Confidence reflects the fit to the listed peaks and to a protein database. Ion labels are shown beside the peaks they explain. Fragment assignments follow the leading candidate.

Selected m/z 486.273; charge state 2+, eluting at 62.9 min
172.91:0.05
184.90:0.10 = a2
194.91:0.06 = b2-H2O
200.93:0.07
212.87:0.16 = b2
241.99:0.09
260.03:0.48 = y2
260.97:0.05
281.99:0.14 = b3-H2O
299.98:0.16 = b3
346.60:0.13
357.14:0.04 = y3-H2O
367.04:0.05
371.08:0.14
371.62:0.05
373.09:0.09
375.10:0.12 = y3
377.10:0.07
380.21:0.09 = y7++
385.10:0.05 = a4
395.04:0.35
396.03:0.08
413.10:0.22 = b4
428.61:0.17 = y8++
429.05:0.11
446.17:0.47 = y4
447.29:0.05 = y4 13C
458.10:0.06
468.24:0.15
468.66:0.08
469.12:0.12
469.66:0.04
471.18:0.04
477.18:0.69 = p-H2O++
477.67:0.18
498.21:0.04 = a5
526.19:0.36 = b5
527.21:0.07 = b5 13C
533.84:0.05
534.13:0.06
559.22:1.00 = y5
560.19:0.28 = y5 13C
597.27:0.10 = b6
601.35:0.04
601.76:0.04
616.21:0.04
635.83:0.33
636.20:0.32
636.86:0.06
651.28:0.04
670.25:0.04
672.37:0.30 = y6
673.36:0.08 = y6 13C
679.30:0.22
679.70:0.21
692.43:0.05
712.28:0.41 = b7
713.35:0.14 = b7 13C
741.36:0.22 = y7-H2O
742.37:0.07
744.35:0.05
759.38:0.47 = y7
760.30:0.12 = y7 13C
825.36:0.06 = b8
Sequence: DPSLIADLK (confidence 0.99)
Modified residues: none
Calculated monoisotopic mass: 970.5335 Da
Matched intensity: 65%
Residues whose order the peaks leave open: none

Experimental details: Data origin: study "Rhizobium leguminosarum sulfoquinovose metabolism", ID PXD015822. The sample under study is from Rhizobium cf. leguminosarum. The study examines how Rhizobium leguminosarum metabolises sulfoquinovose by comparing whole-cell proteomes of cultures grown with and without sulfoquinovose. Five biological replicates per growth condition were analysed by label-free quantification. enzyme=trypsin. Which instrument and fragmentation? LTQ Orbitrap Elite and CID. Fragment masses are of low resolution, good to about 0.5 m/z.